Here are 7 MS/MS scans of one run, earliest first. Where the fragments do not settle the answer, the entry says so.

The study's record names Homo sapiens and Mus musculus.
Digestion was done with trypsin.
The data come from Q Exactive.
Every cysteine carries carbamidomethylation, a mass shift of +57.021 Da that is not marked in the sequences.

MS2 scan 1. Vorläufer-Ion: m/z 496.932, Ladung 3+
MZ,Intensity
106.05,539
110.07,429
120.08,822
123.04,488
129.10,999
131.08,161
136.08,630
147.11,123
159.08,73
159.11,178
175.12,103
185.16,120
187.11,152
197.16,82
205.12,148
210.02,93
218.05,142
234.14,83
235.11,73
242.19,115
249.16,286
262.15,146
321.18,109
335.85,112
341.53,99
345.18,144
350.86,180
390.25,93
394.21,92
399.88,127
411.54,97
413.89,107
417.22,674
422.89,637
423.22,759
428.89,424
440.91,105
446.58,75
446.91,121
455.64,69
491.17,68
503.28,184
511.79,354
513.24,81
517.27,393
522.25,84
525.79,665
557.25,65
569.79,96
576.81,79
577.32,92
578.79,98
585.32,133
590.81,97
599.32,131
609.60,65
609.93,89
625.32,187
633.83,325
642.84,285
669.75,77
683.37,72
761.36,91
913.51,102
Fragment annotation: none
Top hit: no peptide assigned

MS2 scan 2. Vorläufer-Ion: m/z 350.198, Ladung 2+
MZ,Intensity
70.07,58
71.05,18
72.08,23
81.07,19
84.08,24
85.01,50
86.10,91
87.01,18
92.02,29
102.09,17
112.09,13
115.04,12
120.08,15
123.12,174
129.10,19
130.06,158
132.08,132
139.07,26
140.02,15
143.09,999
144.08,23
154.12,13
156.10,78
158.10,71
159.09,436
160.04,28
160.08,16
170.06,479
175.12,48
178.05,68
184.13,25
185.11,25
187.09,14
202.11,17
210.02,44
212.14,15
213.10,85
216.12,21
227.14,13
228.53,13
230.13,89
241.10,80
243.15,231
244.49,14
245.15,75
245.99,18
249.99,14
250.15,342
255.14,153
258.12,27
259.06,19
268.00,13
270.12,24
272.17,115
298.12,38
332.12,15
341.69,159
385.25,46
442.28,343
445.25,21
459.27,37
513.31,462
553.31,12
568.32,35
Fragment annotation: none
Top hit: not identified

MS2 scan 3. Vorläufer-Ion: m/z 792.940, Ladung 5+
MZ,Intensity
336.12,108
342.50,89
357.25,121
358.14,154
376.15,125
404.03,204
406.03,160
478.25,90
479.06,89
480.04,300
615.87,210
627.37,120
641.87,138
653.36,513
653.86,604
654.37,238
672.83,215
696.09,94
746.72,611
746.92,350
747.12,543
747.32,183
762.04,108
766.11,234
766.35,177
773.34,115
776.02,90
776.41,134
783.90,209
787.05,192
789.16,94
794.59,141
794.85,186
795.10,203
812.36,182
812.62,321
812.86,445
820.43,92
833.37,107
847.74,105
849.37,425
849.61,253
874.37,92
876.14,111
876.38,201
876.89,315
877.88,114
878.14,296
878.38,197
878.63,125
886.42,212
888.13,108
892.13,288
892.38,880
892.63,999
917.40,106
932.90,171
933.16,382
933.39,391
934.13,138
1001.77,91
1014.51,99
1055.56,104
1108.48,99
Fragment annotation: none
Top hit: not identified

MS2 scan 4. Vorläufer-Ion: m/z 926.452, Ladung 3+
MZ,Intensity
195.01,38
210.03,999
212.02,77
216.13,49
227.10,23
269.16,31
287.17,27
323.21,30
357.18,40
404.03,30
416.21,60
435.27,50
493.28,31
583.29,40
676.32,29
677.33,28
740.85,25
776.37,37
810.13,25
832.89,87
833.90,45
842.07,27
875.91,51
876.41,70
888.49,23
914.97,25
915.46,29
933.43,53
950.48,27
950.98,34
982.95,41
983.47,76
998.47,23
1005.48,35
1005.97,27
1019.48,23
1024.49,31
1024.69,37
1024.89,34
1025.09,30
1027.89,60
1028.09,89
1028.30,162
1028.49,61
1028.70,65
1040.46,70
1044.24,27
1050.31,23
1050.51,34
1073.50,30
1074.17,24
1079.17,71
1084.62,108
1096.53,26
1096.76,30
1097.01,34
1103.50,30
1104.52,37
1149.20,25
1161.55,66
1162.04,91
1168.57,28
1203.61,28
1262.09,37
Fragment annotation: none
Top hit: unassigned

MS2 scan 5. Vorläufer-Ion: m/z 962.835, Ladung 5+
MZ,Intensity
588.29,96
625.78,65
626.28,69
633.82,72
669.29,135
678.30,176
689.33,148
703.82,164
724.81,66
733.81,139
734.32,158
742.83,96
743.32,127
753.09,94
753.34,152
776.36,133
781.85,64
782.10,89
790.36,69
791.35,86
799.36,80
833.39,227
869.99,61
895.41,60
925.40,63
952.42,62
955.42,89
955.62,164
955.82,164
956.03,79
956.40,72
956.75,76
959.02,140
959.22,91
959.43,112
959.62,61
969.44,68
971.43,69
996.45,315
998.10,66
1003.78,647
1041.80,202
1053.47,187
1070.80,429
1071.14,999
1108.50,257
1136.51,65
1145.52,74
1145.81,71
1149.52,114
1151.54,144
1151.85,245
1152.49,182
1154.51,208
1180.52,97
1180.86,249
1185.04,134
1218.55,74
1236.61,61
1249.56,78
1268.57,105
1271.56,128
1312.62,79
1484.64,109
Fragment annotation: none
Top hit: unidentified

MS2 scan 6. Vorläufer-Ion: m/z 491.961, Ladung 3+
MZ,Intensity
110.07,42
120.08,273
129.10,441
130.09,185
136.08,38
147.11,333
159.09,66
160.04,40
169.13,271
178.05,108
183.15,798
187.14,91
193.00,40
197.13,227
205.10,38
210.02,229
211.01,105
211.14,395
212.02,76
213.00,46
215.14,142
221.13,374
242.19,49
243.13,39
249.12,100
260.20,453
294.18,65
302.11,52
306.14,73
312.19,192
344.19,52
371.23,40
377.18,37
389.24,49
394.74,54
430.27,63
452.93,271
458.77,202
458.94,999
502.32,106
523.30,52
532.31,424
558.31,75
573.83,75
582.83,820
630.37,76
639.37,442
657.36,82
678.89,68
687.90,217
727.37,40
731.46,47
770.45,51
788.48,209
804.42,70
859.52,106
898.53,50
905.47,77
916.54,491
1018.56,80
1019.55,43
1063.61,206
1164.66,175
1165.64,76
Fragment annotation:
y1+ +K	147.11
y2+ +L	260.20
y9++	523.30
y10++ +T	573.83
y11++ +L	630.37
b2+ +TL	215.14
b7+	804.42
y1-H2O+	129.10
y1-NH3+	130.09
y2-H2O+	242.19
b2-H2O+	197.13
a2+	187.14
Top hit: TLLTKCSLLPSLK
ID confidence: 80%
Competing matches: another sequence or form 20%

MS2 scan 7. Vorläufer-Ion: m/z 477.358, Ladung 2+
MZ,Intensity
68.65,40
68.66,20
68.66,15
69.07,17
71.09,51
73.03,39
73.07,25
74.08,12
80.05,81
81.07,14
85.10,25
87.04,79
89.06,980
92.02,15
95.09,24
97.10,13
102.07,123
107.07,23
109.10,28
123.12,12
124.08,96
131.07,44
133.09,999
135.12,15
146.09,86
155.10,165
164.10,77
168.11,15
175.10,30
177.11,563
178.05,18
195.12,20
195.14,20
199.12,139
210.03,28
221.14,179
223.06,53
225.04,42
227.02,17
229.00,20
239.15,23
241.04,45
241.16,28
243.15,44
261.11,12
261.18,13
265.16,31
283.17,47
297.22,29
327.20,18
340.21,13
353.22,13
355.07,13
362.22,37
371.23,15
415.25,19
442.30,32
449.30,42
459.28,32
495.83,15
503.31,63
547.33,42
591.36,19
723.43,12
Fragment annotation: none
Top hit: not identified